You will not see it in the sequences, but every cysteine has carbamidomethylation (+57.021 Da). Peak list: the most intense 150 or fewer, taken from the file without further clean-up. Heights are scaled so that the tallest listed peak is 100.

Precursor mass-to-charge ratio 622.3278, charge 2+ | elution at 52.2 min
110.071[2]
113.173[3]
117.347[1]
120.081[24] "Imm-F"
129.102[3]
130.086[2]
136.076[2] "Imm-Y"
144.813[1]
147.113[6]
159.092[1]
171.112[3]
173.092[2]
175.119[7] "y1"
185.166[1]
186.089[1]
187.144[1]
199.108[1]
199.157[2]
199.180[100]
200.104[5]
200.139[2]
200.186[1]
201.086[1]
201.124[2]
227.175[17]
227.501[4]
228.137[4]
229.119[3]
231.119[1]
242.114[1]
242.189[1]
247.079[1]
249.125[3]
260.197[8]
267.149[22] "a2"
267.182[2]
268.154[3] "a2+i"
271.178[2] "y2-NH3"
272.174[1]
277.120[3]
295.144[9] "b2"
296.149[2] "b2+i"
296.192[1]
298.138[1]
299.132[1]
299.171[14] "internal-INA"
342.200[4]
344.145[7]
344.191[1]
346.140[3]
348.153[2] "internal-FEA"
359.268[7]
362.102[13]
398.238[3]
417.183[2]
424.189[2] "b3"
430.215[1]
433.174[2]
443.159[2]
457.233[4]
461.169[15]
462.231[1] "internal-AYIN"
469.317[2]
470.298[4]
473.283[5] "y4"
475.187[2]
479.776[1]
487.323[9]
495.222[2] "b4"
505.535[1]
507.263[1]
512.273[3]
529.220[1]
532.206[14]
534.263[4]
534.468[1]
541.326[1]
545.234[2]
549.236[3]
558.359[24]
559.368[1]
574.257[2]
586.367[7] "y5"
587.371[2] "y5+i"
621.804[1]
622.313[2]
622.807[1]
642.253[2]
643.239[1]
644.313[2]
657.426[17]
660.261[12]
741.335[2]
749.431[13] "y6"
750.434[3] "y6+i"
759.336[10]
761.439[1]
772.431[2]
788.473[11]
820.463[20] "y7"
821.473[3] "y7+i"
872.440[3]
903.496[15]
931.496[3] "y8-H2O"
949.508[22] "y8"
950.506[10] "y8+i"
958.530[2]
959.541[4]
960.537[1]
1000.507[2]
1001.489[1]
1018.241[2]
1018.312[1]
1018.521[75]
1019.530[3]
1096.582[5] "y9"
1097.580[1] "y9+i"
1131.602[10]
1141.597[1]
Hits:
1. FFEAYINALR, 0.99
Backbone bonds with an ion: 7 of 9; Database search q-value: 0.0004; Protein's organism: Bos taurus; Neutral mass: 1242.641 Da; Peptide ends: one end was not made by the enzyme; Order taken from the database: N7-L9

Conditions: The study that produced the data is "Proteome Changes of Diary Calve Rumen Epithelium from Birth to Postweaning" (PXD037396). The sample is from Bos taurus. The peptides come from proteins digested with trypsin. Fragment spectra were generated by HCD and measured on Q Exactive HF.